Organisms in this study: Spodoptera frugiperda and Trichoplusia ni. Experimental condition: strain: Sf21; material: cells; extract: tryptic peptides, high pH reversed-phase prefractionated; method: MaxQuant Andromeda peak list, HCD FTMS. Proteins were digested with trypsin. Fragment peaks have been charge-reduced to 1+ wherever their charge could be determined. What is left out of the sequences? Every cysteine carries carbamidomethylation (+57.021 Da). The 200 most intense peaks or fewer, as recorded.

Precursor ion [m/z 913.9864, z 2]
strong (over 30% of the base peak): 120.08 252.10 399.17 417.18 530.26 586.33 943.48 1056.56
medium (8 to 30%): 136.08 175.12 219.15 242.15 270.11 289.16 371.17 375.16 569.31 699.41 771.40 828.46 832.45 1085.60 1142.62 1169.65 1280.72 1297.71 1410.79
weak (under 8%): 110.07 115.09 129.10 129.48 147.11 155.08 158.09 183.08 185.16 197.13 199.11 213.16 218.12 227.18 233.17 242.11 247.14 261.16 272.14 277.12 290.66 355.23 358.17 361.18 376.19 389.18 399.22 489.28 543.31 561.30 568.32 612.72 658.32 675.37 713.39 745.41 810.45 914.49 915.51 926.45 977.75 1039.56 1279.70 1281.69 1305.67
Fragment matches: 175.12 is y1 +R; 289.16 is y2 +N; 489.28 is y4 +SL; 586.33 is y5 +P; 699.41 is y6 +L; 828.46 is y7 +E; 943.48 is y8 +D; 1056.56 is y9 +I; 1169.65 is y10 +L; 1297.71 is y11 +Q; 1410.79 is y12 +I; 183.08 is b2 +[Formyl]-GP; 270.11 is b3 +S; 417.18 is b4 +F; 530.26 is b5 +I; 658.32 is b6 +Q; 158.09 is y1-NH3; 272.14 is y2-NH3; 568.32 is y5-H2O; 569.31 is y5-NH3; 810.45 is y7-H2O; 1279.70 is y11-H2O; 252.10 is b3-H2O; 399.17 is b4-H2O; 155.08 is a2; 242.11 is a3; 389.18 is a4; 227.18 is int(LI); 233.17 is int(FI-CO); 242.15 is int(IQ); 261.16 is int(FI); 355.23 is int(IQL); 120.08 is F immonium
Match: [Formyl]-GPSFIQLIDELPSLNR
Probability correct: 90%
Formula: C82H131N21O26
Calculated mass: 1825.9574 Da
Precursor error: +0.5 ppm
Intensity explained: 77%
Bonds covered: 13 of 15
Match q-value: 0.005
Stretches of unproven order: G1-P2, S13-L14